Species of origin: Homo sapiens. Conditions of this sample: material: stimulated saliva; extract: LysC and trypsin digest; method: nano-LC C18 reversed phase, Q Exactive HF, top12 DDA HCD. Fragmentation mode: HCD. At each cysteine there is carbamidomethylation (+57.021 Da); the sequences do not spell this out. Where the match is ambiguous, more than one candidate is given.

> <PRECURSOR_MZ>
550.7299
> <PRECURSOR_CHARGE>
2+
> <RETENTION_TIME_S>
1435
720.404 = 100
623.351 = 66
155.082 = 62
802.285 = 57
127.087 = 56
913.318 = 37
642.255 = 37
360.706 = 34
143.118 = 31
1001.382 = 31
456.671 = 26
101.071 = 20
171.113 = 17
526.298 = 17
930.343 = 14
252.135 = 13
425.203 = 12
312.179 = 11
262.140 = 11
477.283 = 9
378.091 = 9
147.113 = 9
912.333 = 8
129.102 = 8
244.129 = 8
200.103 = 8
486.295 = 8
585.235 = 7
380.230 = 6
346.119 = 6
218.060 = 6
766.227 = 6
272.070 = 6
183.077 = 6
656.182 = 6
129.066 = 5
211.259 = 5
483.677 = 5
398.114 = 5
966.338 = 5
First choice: VAQCGCYDK, probability 0.99
Precursor mass error: +2.3 ppm | Share of listed intensity explained: 44% | Protein: Mucin-5B (MUC5B, Q9HC84) | Taxon: Homo sapiens | Neutral mass: 1099.445 Da | Order taken from the database: none
Identified fragments:
imm Q	101.071
y1-18	129.102
a2	143.118
y1	147.113
b2	171.113
y2-18	244.129
y2	262.140
int. QCG	346.119
int. CGC	378.091
y3	425.203
y7-18^2+	456.671
y4	585.235
y5	642.255
y6	802.285
y7-18	912.333
y7-17	913.318
y7	930.343
y8	1001.382